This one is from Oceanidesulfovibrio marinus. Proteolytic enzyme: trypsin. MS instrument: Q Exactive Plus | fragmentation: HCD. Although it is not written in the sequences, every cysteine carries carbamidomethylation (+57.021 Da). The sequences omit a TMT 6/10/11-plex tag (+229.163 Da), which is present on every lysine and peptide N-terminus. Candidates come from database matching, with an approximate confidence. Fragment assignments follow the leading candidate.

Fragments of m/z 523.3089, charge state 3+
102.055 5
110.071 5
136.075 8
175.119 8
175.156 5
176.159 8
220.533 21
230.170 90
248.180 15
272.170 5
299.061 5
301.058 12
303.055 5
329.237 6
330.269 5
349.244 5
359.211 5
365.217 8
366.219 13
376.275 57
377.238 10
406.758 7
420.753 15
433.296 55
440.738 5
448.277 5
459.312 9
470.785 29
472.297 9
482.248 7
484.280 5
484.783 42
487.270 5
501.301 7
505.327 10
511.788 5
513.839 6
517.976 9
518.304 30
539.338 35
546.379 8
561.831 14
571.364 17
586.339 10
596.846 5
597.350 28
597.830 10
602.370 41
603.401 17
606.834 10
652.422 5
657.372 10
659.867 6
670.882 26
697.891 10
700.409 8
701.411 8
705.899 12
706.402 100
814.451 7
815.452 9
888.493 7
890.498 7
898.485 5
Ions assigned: 230.170 = tag ion; 376.275 = y1+; 539.338 = y2+; 586.339 = b4+; 377.238 = y4++; 657.372 = b5+; 815.452 = b7+; 136.075 = imm. Y; 898.485 = b8-H2O+; 596.846 = y10-NH3++; 487.270 = b3+; 359.211 = b1+; 102.055 = imm. E; 652.422 = y3+
Proposed sequence: EAGVATGTIYK
How sure: 99%
Precursor mass error: +1.6 ppm
Bond coverage: 8 of 10
Observed mass: 1566.905 Da
Looks chimeric with: EIVENM[Oxidation]GLGK (3+, m/z 521.97): 433.296 = y2+; 472.297 = b2+; 546.379 = y3+; 571.364 = b3+; 603.401 = y4+; 700.409 = b4+; 814.451 = b5+